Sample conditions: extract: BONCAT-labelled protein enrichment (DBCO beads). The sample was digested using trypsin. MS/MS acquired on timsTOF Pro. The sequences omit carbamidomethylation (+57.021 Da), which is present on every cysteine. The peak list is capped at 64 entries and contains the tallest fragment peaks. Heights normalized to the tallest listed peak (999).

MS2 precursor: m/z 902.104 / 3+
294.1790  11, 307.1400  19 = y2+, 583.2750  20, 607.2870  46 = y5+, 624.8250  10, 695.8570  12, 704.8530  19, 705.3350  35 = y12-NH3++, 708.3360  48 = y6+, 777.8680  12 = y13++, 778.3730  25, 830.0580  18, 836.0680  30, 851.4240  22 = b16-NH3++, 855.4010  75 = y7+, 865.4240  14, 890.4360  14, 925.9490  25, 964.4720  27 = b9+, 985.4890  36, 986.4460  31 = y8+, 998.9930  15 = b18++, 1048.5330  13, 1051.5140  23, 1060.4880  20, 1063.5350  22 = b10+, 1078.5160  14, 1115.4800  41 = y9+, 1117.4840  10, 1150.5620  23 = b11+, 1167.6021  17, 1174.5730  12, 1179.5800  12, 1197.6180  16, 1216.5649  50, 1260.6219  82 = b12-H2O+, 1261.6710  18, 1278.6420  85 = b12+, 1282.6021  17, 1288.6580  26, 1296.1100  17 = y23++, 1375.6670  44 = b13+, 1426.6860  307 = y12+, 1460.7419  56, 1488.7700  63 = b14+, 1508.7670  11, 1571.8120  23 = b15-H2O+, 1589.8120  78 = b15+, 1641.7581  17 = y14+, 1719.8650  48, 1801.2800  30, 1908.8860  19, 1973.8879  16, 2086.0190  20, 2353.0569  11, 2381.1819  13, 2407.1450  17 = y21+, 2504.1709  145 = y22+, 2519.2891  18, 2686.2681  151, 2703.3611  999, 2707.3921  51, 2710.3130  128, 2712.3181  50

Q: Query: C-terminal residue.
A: Lysine, symbol K.

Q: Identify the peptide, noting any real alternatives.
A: ISPEDTHLAVSQPLTEMFTNSVCK (prob. 99%)

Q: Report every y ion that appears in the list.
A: y2, y5, y6, y7, y8, y9, y12, y13, y14, y21, y22 and y23.